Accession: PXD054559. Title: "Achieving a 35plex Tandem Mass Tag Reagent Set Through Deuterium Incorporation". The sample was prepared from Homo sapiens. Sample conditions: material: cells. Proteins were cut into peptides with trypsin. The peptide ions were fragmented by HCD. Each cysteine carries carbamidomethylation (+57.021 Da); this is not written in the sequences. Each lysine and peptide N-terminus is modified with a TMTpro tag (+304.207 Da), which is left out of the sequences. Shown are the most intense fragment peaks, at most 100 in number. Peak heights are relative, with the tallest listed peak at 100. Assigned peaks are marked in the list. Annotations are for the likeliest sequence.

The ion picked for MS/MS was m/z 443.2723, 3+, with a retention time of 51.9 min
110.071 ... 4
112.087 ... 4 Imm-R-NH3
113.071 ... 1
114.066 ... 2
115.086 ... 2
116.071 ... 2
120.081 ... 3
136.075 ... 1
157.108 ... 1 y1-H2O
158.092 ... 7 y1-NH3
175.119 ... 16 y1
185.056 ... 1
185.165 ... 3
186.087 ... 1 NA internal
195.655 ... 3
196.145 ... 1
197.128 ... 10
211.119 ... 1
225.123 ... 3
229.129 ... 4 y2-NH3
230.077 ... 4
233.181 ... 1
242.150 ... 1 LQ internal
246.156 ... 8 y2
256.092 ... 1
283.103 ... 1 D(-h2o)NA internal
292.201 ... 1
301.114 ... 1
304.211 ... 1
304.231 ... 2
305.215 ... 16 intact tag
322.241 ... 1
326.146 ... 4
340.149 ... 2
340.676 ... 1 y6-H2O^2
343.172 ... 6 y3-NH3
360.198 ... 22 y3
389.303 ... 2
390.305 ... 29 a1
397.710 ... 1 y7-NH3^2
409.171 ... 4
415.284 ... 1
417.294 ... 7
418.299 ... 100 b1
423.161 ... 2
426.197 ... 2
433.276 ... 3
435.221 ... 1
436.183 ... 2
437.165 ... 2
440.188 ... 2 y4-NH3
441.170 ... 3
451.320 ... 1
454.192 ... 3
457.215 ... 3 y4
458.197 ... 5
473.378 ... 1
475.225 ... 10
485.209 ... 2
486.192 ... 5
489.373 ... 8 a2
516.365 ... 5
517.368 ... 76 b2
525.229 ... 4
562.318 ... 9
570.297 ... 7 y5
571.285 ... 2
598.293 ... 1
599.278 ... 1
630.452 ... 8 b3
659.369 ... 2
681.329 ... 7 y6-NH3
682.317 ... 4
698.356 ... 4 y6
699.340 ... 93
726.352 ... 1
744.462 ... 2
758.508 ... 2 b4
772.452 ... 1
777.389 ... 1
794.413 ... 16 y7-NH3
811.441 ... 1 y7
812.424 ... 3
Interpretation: IVLQID(-h2o)NAR
Posterior probability: 0.70
Precursor neutral mass: 1326.795 Da